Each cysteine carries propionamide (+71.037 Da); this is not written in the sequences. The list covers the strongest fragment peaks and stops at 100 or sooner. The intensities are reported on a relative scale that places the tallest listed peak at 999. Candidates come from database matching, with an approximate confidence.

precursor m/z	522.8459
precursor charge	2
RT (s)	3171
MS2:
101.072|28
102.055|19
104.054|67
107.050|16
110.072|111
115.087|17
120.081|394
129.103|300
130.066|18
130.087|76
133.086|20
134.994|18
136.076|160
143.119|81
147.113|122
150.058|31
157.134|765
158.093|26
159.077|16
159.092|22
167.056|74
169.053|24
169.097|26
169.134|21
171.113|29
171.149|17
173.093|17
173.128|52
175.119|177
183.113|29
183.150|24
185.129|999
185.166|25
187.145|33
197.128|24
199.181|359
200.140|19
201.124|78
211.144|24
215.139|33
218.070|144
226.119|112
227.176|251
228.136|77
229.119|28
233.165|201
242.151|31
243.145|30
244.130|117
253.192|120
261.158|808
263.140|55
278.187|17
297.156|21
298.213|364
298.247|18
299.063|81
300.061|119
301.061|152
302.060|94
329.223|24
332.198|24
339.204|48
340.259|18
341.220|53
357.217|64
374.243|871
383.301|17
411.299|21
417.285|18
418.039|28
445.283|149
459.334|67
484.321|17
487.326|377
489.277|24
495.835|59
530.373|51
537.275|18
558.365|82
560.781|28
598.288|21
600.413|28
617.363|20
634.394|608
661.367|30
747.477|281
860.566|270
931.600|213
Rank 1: IALIFLLNK
Conf.: 0.99
Modified residues: none; Calculated mass: 1043.6743 Da; Error: +2.8 ppm; Cleavages seen: 8 of 8; Measured neutral mass: 1043.677 Da; Residues the ladder does not order: none
Fragment annotation:
147.11	y1
261.16	y2
374.24	y3
487.33	y4
634.39	y5
747.48	y6
860.57	y7
931.60	y8
185.13	b2
298.21	b3
411.30	b4
558.37	b5
129.10	y1-H2O
130.09	y1-NH3
243.15	y2-H2O
244.13	y2-NH3
357.22	y3-NH3
617.36	y5-NH3
157.13	a2
383.30	a4
530.37	a5
199.18	int(LI-CO)
200.14	int(LN-CO)
227.18	int(LI)
228.14	int(LN)
341.22	int(LLN)
445.28	int(ALIF)
120.08	F immonium

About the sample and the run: The protease here was trypsin. Instrument used: Q Exactive.